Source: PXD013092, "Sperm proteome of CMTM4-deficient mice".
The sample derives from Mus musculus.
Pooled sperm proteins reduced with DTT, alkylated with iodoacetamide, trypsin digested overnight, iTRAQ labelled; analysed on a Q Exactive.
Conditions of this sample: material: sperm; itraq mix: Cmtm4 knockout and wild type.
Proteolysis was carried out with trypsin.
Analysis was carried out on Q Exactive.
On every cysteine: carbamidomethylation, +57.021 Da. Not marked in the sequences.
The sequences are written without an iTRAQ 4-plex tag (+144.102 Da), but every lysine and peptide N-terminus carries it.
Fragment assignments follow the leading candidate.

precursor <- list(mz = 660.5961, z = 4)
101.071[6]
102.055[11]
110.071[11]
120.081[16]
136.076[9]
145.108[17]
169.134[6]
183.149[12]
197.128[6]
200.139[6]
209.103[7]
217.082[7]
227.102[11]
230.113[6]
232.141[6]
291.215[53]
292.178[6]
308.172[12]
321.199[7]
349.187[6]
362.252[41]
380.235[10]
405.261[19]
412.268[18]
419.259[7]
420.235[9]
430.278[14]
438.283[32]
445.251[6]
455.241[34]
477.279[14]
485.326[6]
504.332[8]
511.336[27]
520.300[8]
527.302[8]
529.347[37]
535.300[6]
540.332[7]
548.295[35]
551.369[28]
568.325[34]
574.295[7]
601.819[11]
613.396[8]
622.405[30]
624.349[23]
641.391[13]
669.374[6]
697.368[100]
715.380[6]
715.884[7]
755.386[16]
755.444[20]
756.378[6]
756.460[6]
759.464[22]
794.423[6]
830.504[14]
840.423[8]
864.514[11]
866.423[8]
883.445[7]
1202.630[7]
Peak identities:
291.215  y(1)
438.283  y(2)
551.369  y(3)
622.405  y(4)
759.464  y(5)
380.235  y(5) 2+
830.504  y(6)
1202.630  y(9)
601.819  y(9) 2+
715.380  y(11) 2+
308.172  b(1)
455.241  b(2)
568.325  b(3)
697.368  b(4)
794.423  b(5)
535.300  y(8)-H2O 2+
540.332  a(3)
669.374  a(4)
209.103  internal AH
217.082  internal SE
227.102  internal EP
101.071  Q immonium
102.055  E immonium
110.071  H immonium
120.081  F immonium
136.076  Y immonium
145.108  tag ion
715.884  y(11) 2+ 13C
Putative peptide: YFIEPLSSENLDEQAHALFK
Confidence: confident
Theoretical neutral mass: 2638.3523 Da; Precursor mass error: +1.2 ppm; Intensity explained: 53%; Taxon: Mus musculus; Neutral mass: 2638.355 Da; Residues the ladder does not order: L6-E9, N10-L11, D12-Q14